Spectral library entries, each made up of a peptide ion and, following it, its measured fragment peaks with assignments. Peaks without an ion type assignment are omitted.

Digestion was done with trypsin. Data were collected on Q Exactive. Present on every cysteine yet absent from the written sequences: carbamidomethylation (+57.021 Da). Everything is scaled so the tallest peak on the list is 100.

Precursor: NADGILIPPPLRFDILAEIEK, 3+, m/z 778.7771
[102.056,4](imm(E)) [120.081,11](imm(F)) [129.103,14](y1-H2O) [130.087,7](y1-NH3) [143.119,3](internal-GI-CO) [147.113,13](y1)
[158.093,16](a2) [169.061,7](b2-NH3) [171.113,3](internal-GI) [173.056,3](internal-DG) [186.088,20](b2) [199.181,8](internal-IL-CO)
[227.176,4](internal-IL) [244.093,4](internal-ADG) [258.145,19](y2-H2O) [276.156,10](y2) [283.105,5](b3-H2O) [284.197,7](internal-GIL)
[286.140,13](internal-DGI) [301.114,4](b3) [341.110,5](b4-NH3) [357.177,2](internal-ADGI) [358.137,17](b4) [389.239,7](y3)
[399.224,4](internal-DGIL) [443.226,9](a5) [454.194,7](b5-NH3) [471.220,8](b5) [567.283,5](b6-NH3) [584.304,3](b6)
[589.320,4](y5) [1443.818,6](y12) [1540.885,29](y13) [1637.936,100](y14) [1751.011,8](y15)
Posterior probability: 0.99

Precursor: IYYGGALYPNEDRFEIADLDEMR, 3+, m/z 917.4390
[104.054,4](imm(M)) [112.087,3](imm(R-NH3)) [120.082,3](imm(F)) [136.076,100](imm(Y)) [158.093,3](y1-NH3) [175.119,18](y1)
[186.088,4](internal-GGA) [212.103,3](internal-PN) [221.092,4](internal-YG) [249.161,52](a2) [277.155,17](b2) [278.115,9](internal-YGG)
[289.133,3](y2-NH3) [299.172,5](internal-GGAL) [306.161,21](y2) [349.151,8](internal-YGGA) [435.203,21](y3) [611.280,8](y10-NH3(2+))
[625.297,4](b6) [663.315,27](y5) [697.840,7](y11(2+)) [778.340,4](y6) [962.457,6](y8) [1063.510,8](y17(2+))
[1091.504,3](y9) [1127.532,3](y19(2+)) [1237.582,13](y21(2+)) [1832.802,4](y15-NH3) [1849.844,56](y15) [2012.899,27](y16)
[2197.026,7](y18) [2311.075,71](y20)
Posterior probability: 0.90

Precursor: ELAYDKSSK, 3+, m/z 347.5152
[102.056,5](a1) [129.103,42](y1-H2O) [130.087,12](y1-NH3) [136.076,100](imm(Y)) [147.113,15](y1) [207.113,37](internal-AY-CO)
[215.140,9](a2) [216.135,3](y2-H2O) [216.627,1](y4-NH3(2+)) [225.123,3](b2-H2O) [234.145,8](y2) [235.108,4](internal-AY)
[244.130,9](internal-DK) [251.103,3](internal-YD-CO) [279.098,3](internal-YD) [303.167,4](y3-H2O) [313.151,3](internal-DKS-H2O) [321.178,26](y3)
[331.162,6](internal-DKS) [350.136,1](internal-AYD) [407.193,1](internal-YDK) [418.197,3](internal-DKSS) [431.263,3](y4-H2O) [449.273,15](y4)
[494.227,3](internal-YDKS) [546.293,4](y5-H2O) [564.300,38](y5) [709.357,3](y6-H2O) [727.362,29](y6) [798.402,11](y7)
Posterior probability: 0.99

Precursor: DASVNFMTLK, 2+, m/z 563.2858
[120.081,100](imm(F)) [129.103,77](y1-H2O) [130.086,34](y1-NH3) [147.113,49](y1) [159.077,96](a2) [159.113,34](internal-SV-CO)
[169.061,5](b2-H2O) [169.098,4](internal-SV-H2O) [187.072,44](b2) [187.108,4](internal-SV) [187.144,4](internal-TL-CO) [214.119,7](internal-VN)
[215.139,5](internal-TL) [233.095,15](internal-MT) [234.124,14](internal-NF-CO) [256.093,24](b3-H2O) [260.197,20](y2) [262.118,16](internal-NF)
[274.103,10](b3) [301.151,12](internal-SVN) [361.246,15](y3) [474.280,4](y4-H2O) [492.284,7](y4) [639.359,7](y5)
[753.396,15](y6)
Posterior probability: 0.99